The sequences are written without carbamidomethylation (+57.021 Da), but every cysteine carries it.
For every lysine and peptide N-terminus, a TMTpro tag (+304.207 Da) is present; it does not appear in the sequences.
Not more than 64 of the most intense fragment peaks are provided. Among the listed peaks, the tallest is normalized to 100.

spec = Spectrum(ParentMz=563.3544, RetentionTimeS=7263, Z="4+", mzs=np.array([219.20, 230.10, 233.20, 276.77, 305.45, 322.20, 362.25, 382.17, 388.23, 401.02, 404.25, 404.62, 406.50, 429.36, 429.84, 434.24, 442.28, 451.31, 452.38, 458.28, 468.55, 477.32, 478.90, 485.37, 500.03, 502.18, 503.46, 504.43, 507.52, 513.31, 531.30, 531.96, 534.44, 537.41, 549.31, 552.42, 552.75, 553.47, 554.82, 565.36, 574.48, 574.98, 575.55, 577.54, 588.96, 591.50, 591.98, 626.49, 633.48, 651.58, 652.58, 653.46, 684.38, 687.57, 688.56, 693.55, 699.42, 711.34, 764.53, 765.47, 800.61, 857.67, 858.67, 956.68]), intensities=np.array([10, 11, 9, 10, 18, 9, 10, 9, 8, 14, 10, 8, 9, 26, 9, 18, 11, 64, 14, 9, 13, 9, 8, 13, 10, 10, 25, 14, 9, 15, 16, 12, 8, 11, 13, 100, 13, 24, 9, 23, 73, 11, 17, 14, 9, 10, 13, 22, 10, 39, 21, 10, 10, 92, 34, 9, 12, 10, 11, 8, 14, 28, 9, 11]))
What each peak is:
- 451.31: y1
- 452.38: y1 isotope
- 485.37: b2-H2O
- 503.46: b2
- 534.44: y2-H2O
- 552.42: y2
- 574.48: b3
- 633.48: y3-H2O
- 651.58: y3
- 652.58: y3 isotope
- 687.57: b4
- 688.56: b4 isotope
- 693.55: b12++
- 764.53: y4
- 800.61: b5 or b14++
- 857.67: b6
- 858.67: b6 isotope
- 956.68: b7
What it could be: {"VVALIGVATAADTLVTK": 0.99}
Chemical formula: C90[13C]14H182N20[15N]4O29
Calculated monoisotopic mass: 2249.3856 Da
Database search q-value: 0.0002
Source protein: Palmitoyl-protein thioesterase ABHD10, mitochondrial (ABHD10, Q9NUJ1)
Neutral mass: 2249.388 Da

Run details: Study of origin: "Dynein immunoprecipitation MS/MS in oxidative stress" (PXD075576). The analysed material came from Homo sapiens. Protein cleavage by trypsin. Spectra were recorded on Orbitrap Eclipse using HCD fragmentation. Expect fragment mass errors of up to 0.5 m/z.